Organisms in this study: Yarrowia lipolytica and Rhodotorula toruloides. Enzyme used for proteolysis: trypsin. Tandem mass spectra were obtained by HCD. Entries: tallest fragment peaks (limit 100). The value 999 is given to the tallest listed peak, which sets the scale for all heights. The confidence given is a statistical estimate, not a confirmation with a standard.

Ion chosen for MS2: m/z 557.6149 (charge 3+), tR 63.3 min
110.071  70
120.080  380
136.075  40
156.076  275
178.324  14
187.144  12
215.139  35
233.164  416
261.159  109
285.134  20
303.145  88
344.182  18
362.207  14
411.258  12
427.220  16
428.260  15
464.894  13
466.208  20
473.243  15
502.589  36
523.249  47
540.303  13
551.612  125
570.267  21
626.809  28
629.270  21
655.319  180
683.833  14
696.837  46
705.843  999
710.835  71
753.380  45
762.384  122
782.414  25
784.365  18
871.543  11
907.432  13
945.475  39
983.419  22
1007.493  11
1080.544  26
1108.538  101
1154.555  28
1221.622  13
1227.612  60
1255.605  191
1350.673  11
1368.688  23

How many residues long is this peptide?
Length: 13 residues.

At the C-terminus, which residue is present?
Histidine (H).

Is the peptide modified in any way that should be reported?
No.

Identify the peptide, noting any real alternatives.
{"FLTGIRPQEYYFH": 0.99}

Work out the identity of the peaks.
156.076	y_1
303.145	y_2
466.208	y_3
629.270	y_4
983.419	y_7
570.267	y_8 2+
626.809	y_9 2+
655.319	y_10 2+
705.843	y_11 2+
762.384	y_12 2+
261.159	b_2
362.207	b_3
1368.688	b_11
285.134	y_2-H2O
696.837	y_11-H2O 2+
753.380	y_12-H2O 2+
1350.673	b_11-H2O
233.164	a_2
551.612	prec-H2O 3+
187.144	int. LT-CO
215.139	int. LT
428.260	int. TGIR
110.071	immonium H
120.080	immonium F
136.075	immonium Y

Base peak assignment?
Identity of m/z 705.843: y_11 2+ - the last 11 residues (TGIRPQEYYFH), charge 2+.

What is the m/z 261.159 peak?
The signal at m/z 261.159 corresponds to b_2, namely the first 2 residues (FL), charge 1+.

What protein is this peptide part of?
DNA-directed RNA polymerase subunit (RHTO0S_03e08702g, A0A061AMJ1, Rhodotorula toruloides), residues 1075 to 1087 (not unique: other genes encoding it, 3).